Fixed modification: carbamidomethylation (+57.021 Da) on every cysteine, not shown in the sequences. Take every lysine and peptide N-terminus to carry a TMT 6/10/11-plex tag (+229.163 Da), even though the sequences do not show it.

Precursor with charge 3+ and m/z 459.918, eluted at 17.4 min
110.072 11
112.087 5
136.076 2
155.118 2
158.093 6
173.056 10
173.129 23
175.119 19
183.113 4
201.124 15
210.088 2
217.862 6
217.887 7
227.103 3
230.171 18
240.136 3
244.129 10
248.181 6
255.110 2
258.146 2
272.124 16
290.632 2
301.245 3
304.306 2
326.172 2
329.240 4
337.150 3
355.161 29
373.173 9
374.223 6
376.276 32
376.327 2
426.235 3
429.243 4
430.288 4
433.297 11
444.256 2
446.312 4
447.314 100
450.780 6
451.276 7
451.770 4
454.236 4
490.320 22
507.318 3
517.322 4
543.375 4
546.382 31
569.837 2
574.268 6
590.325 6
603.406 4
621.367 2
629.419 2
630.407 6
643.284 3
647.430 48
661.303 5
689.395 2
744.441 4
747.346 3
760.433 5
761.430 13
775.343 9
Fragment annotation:
* 376.276 = y1 +K
* 433.297 = y2 +G
* 490.320 = y3 +G
* 603.406 = y4 +L
* 574.268 = b3 +DDN
* 661.303 = b4 +S
* 775.343 = b5 +N
* 643.284 = b4-H2O
* 747.346 = a5
* 230.171 = intact tag
Putative IDs:
* DDNSNLGGK, 99%
Elemental formula: C51[13C]8H98N14[15N]2O21; Calculated mass: 1376.7302 Da; Share of listed intensity explained: 19%; Bonds covered: 6 of 8; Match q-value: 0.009; Protein match: Secretogranin-3 (Scg3, P47868); Precursor neutral mass: 1376.732 Da; Residues the ladder does not order: D1-N3

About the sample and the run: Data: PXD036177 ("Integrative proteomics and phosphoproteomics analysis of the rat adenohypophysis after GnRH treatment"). The sample comes from Rattus norvegicus. The peptides result from digestion with trypsin. Instrument: Q Exactive HF (fragmentation by HCD).